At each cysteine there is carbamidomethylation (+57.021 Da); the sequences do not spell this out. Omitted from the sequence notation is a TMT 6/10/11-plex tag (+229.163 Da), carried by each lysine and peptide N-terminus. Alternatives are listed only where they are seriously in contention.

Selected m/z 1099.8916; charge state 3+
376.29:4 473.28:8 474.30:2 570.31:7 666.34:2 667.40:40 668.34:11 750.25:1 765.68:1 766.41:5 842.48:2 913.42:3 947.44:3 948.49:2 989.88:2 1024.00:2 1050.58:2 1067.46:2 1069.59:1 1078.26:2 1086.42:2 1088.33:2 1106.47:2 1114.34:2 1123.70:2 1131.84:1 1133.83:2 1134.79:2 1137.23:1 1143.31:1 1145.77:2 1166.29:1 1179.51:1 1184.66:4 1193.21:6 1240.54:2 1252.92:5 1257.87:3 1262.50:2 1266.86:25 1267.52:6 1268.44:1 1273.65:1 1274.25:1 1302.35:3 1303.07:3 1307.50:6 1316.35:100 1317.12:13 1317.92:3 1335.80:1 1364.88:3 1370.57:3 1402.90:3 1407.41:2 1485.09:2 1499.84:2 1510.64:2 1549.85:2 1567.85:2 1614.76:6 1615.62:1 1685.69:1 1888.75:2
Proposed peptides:
1. TYPVQEYFLEDCIQMTHFVPPPK - secure, 99%
Modifications: only the fixed ones
Error: -3.8 ppm
Explained intensity: 69%
Bond coverage: 10 of 22
Residues the ladder does not order: T1-Y2, P3-E6, Y7-L9, E10-D11, C12-H17
Peak labels:
b19 2+ 1316.35
y4 667.40
b18 2+ 1266.86
y4 iso1 668.34
y2 473.28
y3 570.31
b17 2+ 1193.21
b11 1614.76
y5 766.41
y1 376.29
b9 1370.57
y6 913.42
b20 2+ 1364.88
y21 2+ 1402.90
b6 947.44
y2 iso1 474.30
b6 iso1 948.49
b11 iso1 1615.62

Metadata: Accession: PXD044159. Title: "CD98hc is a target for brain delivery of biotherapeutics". Sample: Homo sapiens. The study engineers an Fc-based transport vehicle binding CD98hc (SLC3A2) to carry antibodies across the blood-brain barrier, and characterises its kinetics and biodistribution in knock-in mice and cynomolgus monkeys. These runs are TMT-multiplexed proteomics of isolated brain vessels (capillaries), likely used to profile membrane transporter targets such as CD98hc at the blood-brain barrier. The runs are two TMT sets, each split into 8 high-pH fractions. Proteolysis: trypsin. Recorded with CID fragmentation (instrument: Orbitrap Fusion). Fragment m/z values are accurate only to about 0.5.